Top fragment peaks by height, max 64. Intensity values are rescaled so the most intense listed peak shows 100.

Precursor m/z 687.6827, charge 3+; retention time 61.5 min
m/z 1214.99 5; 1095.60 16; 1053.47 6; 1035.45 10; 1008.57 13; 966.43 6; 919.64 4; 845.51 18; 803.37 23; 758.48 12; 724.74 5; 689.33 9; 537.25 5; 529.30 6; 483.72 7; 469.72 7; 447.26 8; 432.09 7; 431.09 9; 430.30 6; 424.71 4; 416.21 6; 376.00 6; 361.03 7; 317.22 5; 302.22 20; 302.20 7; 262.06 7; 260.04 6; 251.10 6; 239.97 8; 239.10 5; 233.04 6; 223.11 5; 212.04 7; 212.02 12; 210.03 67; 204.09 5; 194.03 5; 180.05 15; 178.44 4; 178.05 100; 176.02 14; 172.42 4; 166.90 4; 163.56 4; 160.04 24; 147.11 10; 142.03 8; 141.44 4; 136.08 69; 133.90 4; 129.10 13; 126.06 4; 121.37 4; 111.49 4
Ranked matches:
#1 KGTEIC(cam)NYSYSNTILAVK - 99%
Chemical formula: C90H145N23O30S | Monoisotopic mass: 2060.0248 Da | Error: +0.7 ppm | Share of listed intensity explained: 35% | Bonds covered: 11 of 17 | Measured neutral mass: 2060.026 Da
Matched peaks:
| m/z | ion |
|---|---|
| 129.10 | y1-H2O |
| 136.08 | immonium Y |
| 147.11 | y1 |
| 317.22 | y3 |
| 416.21 | b4 |
| 430.30 | y4 |
| 483.72 | b8²⁺ |
| 529.30 | b5 |
| 689.33 | b6 |
| 758.48 | y7 |
| 803.37 | b7 |
| 845.51 | y8 |
| 966.43 | b8 |
| 1008.57 | y9 |
| 1035.45 | b9-H2O |
| 1053.47 | b9 |
| 1095.60 | y10 |

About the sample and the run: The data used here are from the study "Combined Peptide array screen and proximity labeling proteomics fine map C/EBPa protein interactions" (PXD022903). Origin (species): Homo sapiens. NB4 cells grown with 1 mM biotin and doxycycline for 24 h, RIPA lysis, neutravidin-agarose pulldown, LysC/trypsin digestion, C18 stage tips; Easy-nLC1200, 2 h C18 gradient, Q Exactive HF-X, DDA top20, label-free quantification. Proteins were cut into peptides with trypsin. Fragmentation = HCD.